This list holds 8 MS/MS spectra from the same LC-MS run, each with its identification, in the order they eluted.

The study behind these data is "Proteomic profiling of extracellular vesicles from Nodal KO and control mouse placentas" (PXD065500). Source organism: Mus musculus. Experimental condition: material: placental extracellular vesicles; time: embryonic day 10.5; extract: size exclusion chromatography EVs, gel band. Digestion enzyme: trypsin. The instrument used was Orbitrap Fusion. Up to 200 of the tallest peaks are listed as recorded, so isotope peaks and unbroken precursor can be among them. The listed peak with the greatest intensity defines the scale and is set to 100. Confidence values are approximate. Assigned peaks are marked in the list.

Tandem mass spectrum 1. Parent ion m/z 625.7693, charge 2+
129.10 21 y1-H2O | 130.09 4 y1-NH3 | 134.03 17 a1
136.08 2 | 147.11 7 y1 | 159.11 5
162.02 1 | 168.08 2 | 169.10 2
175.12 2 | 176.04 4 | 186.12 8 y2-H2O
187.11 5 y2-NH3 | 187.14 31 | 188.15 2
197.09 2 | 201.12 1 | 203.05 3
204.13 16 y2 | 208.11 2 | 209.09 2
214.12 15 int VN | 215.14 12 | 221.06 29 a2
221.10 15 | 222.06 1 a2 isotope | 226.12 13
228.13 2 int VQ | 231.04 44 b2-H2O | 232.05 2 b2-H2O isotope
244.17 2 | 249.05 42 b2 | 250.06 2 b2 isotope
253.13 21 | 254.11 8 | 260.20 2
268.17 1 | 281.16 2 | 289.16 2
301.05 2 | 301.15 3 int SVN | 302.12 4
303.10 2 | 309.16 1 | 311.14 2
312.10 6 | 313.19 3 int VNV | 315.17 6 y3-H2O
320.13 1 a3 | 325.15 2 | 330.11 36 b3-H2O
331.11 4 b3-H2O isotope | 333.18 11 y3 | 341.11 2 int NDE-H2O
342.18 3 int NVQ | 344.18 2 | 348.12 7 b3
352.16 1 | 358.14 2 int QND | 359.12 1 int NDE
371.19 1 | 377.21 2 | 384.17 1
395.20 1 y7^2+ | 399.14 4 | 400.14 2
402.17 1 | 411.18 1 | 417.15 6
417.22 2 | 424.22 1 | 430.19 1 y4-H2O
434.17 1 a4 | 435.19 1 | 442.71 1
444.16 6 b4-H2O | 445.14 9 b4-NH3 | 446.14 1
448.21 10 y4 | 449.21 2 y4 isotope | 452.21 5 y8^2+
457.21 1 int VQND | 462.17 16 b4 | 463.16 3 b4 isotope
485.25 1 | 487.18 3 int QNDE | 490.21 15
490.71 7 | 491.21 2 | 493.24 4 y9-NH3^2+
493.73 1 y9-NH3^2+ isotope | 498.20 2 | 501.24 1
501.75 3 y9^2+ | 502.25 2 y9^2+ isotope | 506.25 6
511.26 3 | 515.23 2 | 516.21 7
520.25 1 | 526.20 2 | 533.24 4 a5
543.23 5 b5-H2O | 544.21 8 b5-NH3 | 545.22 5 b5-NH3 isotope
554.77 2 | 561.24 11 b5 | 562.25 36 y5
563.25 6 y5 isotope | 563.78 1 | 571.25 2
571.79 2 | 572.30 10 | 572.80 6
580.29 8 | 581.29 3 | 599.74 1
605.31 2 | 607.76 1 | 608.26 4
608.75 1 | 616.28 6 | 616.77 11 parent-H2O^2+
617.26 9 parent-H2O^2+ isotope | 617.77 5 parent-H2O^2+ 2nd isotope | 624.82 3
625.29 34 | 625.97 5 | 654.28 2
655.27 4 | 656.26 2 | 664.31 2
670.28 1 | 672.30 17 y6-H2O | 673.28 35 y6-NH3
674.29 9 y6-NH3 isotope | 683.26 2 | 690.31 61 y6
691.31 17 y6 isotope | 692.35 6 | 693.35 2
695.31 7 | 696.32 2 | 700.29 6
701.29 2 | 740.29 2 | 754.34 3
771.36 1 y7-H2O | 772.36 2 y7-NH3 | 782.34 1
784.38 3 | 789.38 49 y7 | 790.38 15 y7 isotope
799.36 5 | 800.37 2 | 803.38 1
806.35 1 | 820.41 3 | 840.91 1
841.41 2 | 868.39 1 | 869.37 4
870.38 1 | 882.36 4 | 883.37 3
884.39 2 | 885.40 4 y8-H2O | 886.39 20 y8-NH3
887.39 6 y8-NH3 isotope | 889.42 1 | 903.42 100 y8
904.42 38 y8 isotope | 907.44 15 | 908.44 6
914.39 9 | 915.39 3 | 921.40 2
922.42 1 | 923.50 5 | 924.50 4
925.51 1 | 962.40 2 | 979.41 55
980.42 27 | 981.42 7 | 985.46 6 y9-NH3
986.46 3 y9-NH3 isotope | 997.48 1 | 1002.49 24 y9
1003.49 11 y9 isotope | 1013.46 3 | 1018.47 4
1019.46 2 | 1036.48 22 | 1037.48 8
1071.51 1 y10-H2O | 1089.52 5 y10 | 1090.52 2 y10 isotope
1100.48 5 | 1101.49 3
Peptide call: C[+58.0055]SVNVQNDEGK, probability 90%
From protein: Endothelial cell-selective adhesion molecule (Esam, Q925F2)

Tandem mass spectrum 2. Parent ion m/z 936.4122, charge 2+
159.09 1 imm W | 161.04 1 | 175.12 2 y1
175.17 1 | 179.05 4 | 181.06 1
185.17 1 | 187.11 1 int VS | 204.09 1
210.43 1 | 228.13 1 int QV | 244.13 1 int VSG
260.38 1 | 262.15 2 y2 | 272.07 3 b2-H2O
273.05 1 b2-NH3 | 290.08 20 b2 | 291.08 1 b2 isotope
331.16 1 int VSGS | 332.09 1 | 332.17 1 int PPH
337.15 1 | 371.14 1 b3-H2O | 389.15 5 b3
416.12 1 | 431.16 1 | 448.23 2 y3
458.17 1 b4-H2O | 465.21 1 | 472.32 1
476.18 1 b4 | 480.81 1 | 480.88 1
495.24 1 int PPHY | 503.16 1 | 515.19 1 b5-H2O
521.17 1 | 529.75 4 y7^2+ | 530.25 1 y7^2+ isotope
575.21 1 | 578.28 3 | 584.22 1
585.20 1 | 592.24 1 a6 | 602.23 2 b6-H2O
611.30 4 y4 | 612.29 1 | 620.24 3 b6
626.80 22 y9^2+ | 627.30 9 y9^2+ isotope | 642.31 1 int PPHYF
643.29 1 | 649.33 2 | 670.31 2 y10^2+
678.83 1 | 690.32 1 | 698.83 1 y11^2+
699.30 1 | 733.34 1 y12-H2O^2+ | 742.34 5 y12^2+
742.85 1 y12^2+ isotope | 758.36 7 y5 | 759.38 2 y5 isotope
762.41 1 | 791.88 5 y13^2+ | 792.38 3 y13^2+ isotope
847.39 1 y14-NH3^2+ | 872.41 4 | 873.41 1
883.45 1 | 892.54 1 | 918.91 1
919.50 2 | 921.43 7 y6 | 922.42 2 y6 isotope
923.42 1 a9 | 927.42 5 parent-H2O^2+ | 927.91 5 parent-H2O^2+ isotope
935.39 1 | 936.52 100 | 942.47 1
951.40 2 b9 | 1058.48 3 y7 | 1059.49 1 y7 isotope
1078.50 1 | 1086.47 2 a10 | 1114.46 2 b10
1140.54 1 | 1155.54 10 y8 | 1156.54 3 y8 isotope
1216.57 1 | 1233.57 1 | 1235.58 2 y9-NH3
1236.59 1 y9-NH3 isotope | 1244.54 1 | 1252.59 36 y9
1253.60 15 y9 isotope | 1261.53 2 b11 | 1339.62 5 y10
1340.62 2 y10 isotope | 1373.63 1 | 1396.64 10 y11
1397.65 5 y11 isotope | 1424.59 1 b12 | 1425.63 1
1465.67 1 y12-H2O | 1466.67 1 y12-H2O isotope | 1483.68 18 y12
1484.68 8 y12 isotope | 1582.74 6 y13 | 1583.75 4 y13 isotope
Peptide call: C[+58.0055]QVSGSPPHYFYWSR, probability 90%
From protein: Basement membrane-specific heparan sulfate proteoglycan core protein (Hspg2, Q05793)

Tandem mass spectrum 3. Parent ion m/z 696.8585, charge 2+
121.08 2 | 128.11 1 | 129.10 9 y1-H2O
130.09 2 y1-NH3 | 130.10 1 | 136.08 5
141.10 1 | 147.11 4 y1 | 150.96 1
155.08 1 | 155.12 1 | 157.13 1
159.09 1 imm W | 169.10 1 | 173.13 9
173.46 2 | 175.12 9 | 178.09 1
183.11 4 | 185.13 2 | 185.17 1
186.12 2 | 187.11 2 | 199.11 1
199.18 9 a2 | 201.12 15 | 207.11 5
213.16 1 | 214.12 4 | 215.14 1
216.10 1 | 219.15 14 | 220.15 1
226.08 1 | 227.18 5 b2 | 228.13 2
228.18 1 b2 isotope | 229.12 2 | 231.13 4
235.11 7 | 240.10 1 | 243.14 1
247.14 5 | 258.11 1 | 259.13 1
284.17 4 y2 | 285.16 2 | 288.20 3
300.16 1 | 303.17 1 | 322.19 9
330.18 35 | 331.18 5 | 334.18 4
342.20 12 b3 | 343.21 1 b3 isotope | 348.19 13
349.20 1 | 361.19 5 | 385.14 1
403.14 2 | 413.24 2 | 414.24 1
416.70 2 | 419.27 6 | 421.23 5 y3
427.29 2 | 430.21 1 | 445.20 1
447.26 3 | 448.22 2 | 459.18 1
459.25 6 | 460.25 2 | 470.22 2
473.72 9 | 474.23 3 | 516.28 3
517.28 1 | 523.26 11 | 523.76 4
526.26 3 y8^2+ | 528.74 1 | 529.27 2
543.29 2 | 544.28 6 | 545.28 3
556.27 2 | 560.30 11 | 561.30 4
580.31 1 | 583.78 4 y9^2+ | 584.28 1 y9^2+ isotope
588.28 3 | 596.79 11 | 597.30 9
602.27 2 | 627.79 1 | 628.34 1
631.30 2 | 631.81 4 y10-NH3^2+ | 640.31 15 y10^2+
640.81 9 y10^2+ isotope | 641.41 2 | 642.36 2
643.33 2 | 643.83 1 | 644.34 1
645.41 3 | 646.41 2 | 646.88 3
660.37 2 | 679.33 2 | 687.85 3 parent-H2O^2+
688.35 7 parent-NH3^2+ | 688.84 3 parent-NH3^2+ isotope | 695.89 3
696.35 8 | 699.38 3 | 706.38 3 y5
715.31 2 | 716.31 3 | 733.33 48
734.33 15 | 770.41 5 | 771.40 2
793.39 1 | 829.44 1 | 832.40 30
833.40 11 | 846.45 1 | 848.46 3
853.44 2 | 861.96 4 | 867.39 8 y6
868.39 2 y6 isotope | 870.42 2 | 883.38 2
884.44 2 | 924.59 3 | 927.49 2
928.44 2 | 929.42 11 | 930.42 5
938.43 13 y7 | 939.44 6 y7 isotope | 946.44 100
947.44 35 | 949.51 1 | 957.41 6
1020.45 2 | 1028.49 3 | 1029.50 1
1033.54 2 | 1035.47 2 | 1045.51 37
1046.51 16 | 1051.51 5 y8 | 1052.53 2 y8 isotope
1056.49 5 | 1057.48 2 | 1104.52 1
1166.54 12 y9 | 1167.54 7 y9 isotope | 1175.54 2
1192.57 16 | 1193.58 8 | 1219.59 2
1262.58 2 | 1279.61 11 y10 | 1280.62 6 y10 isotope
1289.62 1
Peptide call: ILDIAC[+58.0055]WVHHK, probability 90%
From protein: Cathepsin D (Ctsd, P18242)

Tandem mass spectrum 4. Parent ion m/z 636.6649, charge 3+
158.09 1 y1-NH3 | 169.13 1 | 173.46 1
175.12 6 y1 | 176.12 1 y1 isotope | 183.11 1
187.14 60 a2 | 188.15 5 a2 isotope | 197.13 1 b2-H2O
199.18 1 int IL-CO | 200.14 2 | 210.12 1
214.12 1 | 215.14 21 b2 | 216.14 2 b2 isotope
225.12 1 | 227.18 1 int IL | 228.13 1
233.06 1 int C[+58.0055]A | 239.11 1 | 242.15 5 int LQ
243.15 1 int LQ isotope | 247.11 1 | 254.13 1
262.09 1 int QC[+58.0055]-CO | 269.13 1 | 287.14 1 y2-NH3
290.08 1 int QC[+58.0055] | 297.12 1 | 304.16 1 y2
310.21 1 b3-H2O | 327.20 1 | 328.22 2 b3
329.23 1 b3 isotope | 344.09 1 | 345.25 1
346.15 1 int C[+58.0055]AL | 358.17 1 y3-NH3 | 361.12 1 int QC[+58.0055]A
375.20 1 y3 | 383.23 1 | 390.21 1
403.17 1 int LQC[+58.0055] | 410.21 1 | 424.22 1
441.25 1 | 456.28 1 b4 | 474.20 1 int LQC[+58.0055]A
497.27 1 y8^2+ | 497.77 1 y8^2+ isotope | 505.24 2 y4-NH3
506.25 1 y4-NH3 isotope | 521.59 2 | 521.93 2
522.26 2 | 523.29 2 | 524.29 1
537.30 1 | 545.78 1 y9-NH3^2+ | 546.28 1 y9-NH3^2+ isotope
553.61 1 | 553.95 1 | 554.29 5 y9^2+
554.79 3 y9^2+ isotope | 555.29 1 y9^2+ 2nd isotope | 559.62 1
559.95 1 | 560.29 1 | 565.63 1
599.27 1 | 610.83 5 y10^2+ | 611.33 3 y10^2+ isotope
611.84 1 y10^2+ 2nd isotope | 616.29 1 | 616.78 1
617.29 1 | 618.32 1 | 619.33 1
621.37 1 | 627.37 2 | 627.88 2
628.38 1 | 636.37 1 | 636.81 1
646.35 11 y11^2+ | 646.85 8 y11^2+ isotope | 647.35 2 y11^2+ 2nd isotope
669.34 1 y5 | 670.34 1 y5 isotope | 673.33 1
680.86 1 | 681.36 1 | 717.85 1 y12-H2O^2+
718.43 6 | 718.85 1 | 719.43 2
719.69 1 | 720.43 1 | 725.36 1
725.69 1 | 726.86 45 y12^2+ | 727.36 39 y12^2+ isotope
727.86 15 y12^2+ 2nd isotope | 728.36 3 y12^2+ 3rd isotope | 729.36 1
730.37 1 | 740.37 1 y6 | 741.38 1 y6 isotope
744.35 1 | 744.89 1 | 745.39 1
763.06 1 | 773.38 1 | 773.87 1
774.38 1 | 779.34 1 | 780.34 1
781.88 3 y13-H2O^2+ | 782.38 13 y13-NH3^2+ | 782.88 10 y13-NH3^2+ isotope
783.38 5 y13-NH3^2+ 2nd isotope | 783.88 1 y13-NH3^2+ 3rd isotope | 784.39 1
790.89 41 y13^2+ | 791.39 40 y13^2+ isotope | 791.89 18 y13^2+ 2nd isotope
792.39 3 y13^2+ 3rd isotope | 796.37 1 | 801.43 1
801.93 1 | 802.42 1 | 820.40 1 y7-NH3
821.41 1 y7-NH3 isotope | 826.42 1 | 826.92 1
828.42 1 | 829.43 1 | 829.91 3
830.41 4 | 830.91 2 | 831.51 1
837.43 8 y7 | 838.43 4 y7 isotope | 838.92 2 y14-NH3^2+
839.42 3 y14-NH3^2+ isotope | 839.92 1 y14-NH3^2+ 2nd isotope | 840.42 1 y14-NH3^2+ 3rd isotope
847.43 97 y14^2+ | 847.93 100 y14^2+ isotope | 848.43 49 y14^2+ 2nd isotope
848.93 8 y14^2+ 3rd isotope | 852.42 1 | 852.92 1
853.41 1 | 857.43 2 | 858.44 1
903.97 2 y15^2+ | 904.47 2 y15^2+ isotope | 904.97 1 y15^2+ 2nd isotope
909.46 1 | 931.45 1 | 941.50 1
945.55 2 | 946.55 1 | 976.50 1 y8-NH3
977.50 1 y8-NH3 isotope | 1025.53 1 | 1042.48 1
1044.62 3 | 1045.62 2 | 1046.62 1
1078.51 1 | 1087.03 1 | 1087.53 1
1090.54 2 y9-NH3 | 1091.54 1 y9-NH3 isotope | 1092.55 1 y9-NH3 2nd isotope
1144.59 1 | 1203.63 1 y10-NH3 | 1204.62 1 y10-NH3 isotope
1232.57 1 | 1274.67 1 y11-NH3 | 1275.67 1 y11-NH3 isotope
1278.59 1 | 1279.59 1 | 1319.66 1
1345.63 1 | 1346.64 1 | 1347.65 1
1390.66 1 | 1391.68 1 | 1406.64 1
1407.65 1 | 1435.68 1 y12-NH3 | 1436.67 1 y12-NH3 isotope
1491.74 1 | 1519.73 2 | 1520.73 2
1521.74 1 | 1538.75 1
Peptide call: TILQC[+58.0055]ALNRPAFFAER, probability 90%
From protein: Annexin A7 (Anxa7, Q07076)
Another precursor seems to contribute: QVVNIPSFIVR, 2+, precursor 636.38. Ions: b2 228.13, b3 327.20, b4 441.25, y5 621.37, y6 718.43, y7 831.51, y8 945.55, y9 1044.62

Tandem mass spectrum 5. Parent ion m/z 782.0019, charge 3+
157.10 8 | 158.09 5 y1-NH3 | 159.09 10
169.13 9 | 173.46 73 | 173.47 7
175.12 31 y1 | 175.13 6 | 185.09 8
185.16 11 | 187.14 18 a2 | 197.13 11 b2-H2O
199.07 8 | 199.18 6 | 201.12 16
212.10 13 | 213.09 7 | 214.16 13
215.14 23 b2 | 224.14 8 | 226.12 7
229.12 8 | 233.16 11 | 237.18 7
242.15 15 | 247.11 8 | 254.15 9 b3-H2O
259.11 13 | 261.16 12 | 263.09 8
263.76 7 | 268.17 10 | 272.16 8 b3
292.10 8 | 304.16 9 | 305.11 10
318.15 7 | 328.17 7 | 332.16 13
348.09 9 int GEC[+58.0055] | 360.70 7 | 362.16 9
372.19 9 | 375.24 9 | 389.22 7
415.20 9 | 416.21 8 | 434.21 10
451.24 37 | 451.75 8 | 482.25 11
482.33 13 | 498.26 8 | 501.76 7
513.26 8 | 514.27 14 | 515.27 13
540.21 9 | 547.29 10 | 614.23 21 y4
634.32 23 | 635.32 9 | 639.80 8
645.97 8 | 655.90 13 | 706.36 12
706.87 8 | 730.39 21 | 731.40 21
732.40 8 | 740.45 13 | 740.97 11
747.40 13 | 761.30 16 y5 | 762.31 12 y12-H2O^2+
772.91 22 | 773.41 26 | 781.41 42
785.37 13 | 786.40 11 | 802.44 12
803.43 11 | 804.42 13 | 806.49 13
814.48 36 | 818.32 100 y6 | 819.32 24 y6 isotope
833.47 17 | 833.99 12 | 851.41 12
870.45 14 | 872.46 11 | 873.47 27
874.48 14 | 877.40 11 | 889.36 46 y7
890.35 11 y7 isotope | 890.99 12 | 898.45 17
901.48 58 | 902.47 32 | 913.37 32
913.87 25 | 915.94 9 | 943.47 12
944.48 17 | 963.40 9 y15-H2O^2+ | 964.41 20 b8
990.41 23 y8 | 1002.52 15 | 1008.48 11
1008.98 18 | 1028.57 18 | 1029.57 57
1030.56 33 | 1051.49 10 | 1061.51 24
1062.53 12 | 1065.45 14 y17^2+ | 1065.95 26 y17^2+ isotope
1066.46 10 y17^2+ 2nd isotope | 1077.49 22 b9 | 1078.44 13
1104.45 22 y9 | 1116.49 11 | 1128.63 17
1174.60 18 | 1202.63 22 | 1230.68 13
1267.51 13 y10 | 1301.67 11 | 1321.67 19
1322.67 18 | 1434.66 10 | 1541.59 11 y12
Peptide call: LTGEC[+58.0055]LKC[+58.0055]IYNTAGFYC[+58.0055]DR, probability 90%
From protein: Laminin subunit gamma-1 (Lamc1, P02468)

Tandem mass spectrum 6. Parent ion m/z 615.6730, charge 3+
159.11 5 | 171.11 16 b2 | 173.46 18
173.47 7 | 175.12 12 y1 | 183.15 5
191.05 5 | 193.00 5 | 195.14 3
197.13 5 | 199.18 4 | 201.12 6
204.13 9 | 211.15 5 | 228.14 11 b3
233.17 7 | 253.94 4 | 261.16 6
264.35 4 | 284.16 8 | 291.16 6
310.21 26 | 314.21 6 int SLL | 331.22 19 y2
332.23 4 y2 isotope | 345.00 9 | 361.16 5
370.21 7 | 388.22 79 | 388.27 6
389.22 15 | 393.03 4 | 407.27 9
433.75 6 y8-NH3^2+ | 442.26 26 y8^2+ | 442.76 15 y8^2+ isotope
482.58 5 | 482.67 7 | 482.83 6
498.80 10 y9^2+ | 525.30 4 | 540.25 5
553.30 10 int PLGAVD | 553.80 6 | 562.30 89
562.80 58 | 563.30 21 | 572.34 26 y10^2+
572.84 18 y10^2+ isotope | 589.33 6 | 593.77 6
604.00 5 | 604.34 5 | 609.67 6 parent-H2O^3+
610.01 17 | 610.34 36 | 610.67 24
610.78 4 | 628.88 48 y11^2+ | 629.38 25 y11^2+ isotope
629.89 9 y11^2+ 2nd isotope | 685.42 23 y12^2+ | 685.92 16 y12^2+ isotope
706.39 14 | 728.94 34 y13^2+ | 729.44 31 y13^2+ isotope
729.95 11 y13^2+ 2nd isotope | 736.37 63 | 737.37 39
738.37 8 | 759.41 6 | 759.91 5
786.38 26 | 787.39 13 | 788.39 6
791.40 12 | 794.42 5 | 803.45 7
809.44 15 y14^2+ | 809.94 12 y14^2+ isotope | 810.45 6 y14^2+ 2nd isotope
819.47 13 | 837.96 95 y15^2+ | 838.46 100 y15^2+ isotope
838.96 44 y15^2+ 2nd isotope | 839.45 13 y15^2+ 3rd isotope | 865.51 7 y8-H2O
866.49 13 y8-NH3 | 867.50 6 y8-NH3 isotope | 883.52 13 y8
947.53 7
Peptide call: GLGC[+58.0055]SLLFIPLGAVDRR, probability 90%
From protein: Dol-P-Man:Man(7)GlcNAc(2)-PP-Dol alpha-1,6-mannosyltransferase (Alg12, Q8VDB2)

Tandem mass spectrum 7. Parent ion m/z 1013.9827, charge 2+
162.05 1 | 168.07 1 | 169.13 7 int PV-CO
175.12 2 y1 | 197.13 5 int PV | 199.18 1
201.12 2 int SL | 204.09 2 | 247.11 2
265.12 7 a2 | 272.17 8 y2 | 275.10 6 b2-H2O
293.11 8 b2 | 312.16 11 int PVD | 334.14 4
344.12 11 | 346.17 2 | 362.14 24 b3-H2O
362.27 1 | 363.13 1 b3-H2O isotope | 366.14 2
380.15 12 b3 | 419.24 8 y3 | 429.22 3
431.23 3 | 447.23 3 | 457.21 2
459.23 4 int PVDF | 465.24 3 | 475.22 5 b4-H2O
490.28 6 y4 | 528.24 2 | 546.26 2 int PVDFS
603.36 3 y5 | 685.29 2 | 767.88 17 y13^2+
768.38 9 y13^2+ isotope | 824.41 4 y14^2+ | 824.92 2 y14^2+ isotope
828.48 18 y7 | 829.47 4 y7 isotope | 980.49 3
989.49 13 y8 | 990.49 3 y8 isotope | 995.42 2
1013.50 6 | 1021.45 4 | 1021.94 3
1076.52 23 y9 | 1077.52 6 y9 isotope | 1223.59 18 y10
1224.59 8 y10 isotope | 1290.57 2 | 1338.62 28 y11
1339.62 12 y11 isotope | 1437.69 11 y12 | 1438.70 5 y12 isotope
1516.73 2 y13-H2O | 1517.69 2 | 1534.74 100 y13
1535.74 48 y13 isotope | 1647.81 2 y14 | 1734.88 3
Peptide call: EYSLPVDFSC[+58.0055]PQLAFPR, probability 90%
From protein: Lactosylceramide 4-alpha-galactosyltransferase (A4galt, Q67BJ4)

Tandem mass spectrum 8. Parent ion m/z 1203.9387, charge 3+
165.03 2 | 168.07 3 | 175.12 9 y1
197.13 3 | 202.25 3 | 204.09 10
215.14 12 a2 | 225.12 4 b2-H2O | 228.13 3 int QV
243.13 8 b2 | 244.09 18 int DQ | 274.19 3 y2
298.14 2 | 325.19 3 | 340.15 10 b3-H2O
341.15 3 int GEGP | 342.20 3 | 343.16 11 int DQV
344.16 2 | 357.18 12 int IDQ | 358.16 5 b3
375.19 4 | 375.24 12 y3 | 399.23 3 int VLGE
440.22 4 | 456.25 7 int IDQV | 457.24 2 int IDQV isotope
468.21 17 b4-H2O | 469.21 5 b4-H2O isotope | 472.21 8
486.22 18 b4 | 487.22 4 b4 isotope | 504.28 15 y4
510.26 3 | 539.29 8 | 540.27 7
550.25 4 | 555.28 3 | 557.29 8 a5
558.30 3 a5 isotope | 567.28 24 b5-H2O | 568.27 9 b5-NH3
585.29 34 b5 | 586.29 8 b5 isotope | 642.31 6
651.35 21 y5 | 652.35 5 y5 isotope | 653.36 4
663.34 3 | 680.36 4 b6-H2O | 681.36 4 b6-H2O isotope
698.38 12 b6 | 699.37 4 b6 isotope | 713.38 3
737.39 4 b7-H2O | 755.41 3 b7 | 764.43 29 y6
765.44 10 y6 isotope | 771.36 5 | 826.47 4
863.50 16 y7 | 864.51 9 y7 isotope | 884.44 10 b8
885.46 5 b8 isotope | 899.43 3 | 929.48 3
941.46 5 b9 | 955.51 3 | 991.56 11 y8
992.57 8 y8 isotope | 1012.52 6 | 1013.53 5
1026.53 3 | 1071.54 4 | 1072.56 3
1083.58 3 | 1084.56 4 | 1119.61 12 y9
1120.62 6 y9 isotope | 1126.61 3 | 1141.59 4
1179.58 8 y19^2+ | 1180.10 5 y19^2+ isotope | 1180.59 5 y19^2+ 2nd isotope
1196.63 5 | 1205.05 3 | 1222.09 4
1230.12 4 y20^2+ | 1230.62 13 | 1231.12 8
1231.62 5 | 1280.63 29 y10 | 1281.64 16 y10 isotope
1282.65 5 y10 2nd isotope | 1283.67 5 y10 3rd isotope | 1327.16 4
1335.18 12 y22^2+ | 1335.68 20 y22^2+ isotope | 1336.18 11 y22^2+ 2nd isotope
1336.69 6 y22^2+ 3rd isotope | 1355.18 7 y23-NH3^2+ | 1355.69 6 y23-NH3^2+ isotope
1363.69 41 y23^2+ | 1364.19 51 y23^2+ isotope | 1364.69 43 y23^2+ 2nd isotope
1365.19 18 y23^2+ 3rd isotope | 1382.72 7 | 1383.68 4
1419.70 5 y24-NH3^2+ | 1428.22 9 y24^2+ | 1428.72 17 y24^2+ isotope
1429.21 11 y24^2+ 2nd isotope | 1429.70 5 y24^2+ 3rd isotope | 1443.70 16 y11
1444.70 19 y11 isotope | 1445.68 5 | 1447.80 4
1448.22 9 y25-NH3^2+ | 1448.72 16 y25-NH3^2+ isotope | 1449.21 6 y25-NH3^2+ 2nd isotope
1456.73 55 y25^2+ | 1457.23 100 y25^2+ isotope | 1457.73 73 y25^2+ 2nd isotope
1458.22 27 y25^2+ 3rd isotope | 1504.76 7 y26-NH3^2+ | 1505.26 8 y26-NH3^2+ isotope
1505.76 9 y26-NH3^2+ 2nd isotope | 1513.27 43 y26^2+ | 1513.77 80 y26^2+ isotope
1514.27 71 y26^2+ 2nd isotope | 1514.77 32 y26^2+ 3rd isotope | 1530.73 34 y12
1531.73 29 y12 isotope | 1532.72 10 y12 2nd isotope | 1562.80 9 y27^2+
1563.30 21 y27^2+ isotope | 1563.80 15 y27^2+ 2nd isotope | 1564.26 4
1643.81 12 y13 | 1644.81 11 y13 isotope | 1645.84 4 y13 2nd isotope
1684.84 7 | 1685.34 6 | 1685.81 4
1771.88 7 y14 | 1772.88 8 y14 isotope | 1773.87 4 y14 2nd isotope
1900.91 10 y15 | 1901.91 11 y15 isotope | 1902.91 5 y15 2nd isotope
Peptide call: EIDQVLGEGPITSEKIEQLSYC[+58.0055]QQVLFETVR, probability 90%
From protein: Cytochrome P450 20A1 (Cyp20a1, Q8BKE6)